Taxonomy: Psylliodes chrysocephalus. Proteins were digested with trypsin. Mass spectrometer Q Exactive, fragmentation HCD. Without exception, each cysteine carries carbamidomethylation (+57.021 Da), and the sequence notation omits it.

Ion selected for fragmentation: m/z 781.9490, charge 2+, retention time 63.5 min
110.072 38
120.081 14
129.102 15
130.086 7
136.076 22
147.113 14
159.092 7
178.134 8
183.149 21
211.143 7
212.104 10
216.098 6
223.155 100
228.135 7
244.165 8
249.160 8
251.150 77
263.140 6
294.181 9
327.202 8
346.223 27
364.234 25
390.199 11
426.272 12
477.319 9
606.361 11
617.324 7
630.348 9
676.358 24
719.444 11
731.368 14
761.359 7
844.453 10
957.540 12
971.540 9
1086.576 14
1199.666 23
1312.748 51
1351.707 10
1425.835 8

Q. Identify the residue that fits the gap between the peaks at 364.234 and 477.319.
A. The spacing comes out at 113.085. That corresponds to leucine or isoleucine (L/I), residue mass 113.084.

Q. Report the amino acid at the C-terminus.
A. That is lysine (K).

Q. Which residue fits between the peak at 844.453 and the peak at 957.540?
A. gap=113.087; residue=leucine or isoleucine (L/I); residue mass=113.084

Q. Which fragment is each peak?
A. 147.113 is y1 +K, 390.199 is y3 +NE, 617.324 is y5 +NL, 731.368 is y6 +N, 844.453 is y7 +L, 957.540 is y8 +L, 1086.576 is y9 +E, 1199.666 is y10 +L, 1312.748 is y11 +I, 1425.835 is y12 +I, 251.150 is b2 +HI, 364.234 is b3 +I, 477.319 is b4 +L, 606.361 is b5 +E, 719.444 is b6 +L, 129.102 is y1-18, 130.086 is y1-17, 346.223 is b3-18, 223.155 is a2, 228.135 is internal LN, 110.072 is imm H

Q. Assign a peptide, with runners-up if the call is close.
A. HIILELLNNLNEK
How sure: confident

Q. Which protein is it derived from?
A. Serpin domain-containing protein (PSYICH_LOCUS4499, A0A9P0G8C3), residues 589 to 601.

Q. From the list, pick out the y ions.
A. y1, y3, y5, y6, y7, y8, y9, y10, y11 and y12.

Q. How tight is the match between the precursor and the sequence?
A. The calculated m/z is 781.9487, so the error is +0.4 ppm.

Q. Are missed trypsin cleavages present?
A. No.